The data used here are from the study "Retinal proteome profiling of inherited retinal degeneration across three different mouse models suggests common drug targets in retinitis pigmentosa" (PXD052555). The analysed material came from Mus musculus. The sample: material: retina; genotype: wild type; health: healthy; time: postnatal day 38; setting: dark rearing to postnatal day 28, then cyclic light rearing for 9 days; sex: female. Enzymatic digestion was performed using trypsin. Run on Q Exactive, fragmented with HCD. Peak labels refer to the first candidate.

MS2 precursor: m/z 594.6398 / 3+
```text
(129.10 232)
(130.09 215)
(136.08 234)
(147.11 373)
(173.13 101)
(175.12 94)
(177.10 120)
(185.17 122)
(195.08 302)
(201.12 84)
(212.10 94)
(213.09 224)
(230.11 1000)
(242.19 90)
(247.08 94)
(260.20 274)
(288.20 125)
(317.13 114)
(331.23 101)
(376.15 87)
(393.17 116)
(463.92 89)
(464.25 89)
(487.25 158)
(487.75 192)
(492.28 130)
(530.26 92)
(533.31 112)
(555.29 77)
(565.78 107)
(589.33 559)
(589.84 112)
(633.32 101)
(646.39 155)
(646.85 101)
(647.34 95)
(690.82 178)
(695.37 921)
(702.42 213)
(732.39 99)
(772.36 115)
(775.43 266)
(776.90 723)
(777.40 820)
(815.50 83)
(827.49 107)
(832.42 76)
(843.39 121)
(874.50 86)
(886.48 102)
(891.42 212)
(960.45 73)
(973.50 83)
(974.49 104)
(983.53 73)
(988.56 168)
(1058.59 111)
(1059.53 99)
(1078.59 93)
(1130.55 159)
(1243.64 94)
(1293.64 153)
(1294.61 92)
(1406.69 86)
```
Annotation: y_1 +K 147.11, y_2 +L 260.20, y_3 +A 331.23, y_9 1078.59, y_10^2 +V 589.33, y_11^2 +D 646.85, y_12^2 +P 695.37, y_12^3 463.92, y_13^2 +Y 776.90, b_2 +TQ 230.11, b_3 +Y 393.17, y_1-H2O 129.10, y_1-NH3 130.09, y_2-H2O 242.19, y_14-NH3^2 832.42, b_2-H2O 212.10, b_2-NH3 213.09, b_3-NH3 376.15, immonium Y 136.08, y_12^3 isotope 464.25, y_13^2 isotope 777.40
Suggested sequence: TQYPDVYAREEVALK
Conf.: 0.99
Lower-ranked matches: -
Error: -1.1 ppm
Bond coverage: 8 of 14
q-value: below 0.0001
Protein: Cone-rod homeobox protein (Crx, O54751)
Species: Mus musculus
Precursor neutral mass: 1780.898 Da
Order not shown by the fragments: T1-Q2, Y7-V12